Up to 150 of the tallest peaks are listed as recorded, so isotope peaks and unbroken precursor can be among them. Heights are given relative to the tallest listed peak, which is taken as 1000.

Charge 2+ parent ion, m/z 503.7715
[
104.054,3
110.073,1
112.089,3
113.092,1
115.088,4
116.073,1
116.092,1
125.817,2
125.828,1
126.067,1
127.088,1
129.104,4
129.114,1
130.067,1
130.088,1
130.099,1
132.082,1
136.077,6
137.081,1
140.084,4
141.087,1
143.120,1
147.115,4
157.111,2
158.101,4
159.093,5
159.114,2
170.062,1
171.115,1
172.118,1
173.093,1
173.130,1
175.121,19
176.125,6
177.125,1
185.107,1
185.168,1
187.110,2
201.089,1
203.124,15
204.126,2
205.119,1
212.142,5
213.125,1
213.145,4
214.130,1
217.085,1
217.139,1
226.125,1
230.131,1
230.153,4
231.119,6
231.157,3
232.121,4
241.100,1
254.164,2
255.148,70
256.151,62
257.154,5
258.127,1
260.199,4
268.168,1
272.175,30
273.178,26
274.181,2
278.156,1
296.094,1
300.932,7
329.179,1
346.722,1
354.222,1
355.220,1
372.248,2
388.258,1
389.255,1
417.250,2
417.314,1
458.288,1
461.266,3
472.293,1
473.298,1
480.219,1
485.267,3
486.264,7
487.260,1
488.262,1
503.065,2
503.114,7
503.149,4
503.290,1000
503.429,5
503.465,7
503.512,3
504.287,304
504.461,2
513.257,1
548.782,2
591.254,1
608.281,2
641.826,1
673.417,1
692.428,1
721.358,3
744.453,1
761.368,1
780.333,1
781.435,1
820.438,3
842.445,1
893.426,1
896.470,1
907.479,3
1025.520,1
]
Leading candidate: VSVLQSDMK, probability 90%
Modified residues: none; Molecular formula: C42H75N11O15S; Calculated mass: 1005.5165 Da; Share of listed intensity explained: 2%; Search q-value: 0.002; Order not fixed by the main ion series: S6-D7
Interpreted peaks: y1-H2O+ = 129.10, y1+ = 147.12, M immonium = 104.05, y6+ = 721.36, y8+ = 907.48, y7+ = 820.44, y5+ = 608.28, b2+ = 187.11, a2+ = 159.11, b3-H2O+ = 268.17, y1-NH3+ = 130.09, y2+ = 278.16, y5-NH3+ = 591.25, y4+ = 480.22

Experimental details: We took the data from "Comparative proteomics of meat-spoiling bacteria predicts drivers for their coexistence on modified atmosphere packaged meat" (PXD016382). Digested with trypsin. Fragmentation by HCD; spectra measured on Q Exactive HF-X.